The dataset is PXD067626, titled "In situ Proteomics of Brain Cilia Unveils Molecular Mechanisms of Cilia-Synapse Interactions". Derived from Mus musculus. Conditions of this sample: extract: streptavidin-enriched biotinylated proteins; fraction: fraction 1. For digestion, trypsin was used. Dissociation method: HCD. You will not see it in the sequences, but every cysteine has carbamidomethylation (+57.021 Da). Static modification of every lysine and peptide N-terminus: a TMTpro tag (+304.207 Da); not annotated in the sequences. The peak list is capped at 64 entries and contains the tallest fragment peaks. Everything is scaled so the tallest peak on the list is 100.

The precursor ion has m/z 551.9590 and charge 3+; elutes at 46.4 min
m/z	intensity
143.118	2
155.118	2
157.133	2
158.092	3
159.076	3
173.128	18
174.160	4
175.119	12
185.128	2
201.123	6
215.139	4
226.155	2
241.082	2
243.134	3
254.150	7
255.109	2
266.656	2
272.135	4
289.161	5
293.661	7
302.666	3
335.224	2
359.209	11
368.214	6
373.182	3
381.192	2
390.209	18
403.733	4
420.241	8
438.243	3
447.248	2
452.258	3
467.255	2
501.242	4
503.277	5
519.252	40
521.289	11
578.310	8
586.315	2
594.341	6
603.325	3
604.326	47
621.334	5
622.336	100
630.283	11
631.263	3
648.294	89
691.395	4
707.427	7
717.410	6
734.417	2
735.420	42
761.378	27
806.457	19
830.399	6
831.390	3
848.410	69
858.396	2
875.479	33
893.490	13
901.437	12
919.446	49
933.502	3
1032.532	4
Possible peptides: {"DTTIASLEETNR": 0.99}
Modified residues: only the fixed ones; Theoretical neutral mass: 1652.8542 Da; Explained intensity: 88%; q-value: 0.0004; Source protein: Rho-associated protein kinase 2 (Rock2, P70336); Location: 965-976; Order not shown by the fragments: none
What each peak is:
157.133: internal IA-CO
158.092: y1-NH3
159.076: internal AS
173.128: internal SL-CO
175.119: y1
185.128: internal IA
201.123: internal SL
215.139: internal TI
243.134: internal LE
272.135: y2-NH3
289.161: y2
373.182: y3-NH3
381.192: y6²⁺
390.209: y3
420.241: b1
501.242: y4-H2O
503.277: b2-H2O
519.252: y4
521.289: b2
594.341: a3
604.326: b3-H2O
622.336: b3
630.283: y5-H2O
631.263: y5-NH3
648.294: y5
707.427: a4
717.410: b4-H2O
735.420: b4
761.378: y6
806.457: b5
830.399: y7-H2O
831.390: y7-NH3
848.410: y7
875.479: b6-H2O
893.490: b6
901.437: y8-H2O
919.446: y8
1032.532: y9